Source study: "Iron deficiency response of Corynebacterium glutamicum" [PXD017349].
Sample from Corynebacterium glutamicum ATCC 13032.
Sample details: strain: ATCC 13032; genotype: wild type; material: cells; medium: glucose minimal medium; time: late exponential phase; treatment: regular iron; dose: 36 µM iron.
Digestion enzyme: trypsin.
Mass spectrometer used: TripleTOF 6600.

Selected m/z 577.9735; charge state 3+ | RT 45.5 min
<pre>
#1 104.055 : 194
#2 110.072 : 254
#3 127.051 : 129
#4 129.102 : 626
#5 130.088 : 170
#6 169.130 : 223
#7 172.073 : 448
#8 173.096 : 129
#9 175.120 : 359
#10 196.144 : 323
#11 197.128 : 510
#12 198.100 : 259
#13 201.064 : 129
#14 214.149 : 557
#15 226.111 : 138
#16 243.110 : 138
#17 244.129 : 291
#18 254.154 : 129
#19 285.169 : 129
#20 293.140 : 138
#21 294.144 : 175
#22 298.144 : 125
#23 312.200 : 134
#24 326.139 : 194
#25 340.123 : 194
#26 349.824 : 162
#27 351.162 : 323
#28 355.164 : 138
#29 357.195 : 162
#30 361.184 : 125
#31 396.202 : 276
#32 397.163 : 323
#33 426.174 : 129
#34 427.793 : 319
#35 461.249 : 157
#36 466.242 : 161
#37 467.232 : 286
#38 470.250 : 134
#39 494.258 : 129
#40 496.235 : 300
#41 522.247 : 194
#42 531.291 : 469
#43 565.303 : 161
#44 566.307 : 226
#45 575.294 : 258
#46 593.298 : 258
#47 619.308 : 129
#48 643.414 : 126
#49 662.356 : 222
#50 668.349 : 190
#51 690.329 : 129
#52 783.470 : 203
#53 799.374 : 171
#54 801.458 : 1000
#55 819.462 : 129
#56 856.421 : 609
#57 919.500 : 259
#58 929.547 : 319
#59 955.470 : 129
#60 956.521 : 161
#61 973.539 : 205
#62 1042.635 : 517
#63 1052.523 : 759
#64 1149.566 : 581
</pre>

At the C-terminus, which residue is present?
Arginine, symbol R.

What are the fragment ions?
ion	m/z
y10	1052.523
y8	856.421
y11	1149.566
y5	531.291
y1	175.120
internal GMHA	397.163
b5-17	467.232
y11^2	575.294
immonium H	110.072
b7-18	662.356
immonium M	104.055
internal PVGMH	522.247
y6	668.349
y7	799.374
b5-18	466.242
b6-18	565.303
internal GNA	243.110
y9	955.470
y3	361.184

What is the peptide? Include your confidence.
QIGNAVPPVGMHAVGER, high, 90%